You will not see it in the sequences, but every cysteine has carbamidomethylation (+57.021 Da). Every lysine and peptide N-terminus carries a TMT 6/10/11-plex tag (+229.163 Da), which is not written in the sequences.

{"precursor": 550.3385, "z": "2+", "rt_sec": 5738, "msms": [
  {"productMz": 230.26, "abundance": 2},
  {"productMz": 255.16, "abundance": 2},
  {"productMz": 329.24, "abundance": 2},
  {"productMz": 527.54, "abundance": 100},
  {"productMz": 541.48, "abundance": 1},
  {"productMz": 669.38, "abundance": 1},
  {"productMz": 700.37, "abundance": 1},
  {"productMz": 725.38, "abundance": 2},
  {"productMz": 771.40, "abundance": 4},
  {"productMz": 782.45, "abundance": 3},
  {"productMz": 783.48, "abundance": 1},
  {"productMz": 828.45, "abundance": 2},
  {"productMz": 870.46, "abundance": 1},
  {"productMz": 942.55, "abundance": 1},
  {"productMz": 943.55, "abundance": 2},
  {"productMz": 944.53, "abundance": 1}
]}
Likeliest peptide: VATVS[Formyl]LPR (confidence 20%); VAT[Formyl]VSLPR (confidence 15%)
The site of the modification is ambiguous.
Measured neutral mass: 1098.662 Da
Fragment matches (first sequence): 771.40 = y(7), 828.45 = b(6)

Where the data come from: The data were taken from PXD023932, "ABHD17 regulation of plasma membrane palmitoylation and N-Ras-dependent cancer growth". Source organism: Homo sapiens. Recorded for this sample: strain: OCI-AML3; material: cells. Digestion of the proteins employed trypsin. Spectra were acquired by CID fragmentation. Low-resolution MS/MS; allow 0.5 m/z on fragment masses.